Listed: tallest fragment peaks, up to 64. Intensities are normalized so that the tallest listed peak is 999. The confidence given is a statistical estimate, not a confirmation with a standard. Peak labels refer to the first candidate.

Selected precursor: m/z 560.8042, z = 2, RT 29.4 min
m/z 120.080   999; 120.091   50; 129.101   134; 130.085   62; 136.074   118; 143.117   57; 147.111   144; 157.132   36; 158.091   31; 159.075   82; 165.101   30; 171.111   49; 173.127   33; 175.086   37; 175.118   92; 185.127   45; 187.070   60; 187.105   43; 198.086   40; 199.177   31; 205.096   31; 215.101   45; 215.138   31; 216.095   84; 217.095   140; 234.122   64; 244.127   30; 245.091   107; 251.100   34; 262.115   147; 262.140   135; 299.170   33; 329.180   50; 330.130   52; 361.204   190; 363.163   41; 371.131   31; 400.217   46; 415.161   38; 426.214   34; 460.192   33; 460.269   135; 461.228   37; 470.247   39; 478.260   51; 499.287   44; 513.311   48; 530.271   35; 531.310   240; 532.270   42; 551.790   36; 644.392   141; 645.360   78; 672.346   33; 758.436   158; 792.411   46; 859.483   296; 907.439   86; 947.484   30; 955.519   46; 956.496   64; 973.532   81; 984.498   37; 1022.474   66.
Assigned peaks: y1 +K (147.111), y2 +D (262.140), y3 +V (361.204), y4 +V (460.269), y5 +A (531.310), y6 +I (644.392), y7 +N (758.436), y8 +T (859.483), y9 +N (973.532), b2 +FN (262.115), b3 +T (363.163), y1-H2O (129.101), y1-NH3 (130.085), y2-H2O (244.127), y9-H2O (955.519), y9-NH3 (956.496), y9-H2O++ (478.260), b2-NH3 (245.091), a2 (234.122), parent-H2O++ (551.790), AV-CO internal (143.117), IA-CO internal (157.132), AV internal (171.111), IA internal (185.127), VD-CO internal (187.105), NT-H2O internal (198.086), VD internal (215.101), NT internal (216.095), NIA internal (299.170), TNI internal (329.180), TNIA internal (400.217), F immonium (120.080)
Call: FNTNIAVVDK - very high
PTMs: none
Elemental formula: C50H81N13O16
Calculated mass: 1119.5924 Da
Mass error: +1.3 ppm
Share of listed intensity explained: 70%
Precursor neutral mass: 1119.594 Da
Residues whose order the peaks leave open: none

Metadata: Protein cleavage by trypsin. For these measurements the instrument was Orbitrap Exploris 480 and fragmentation was done by HCD.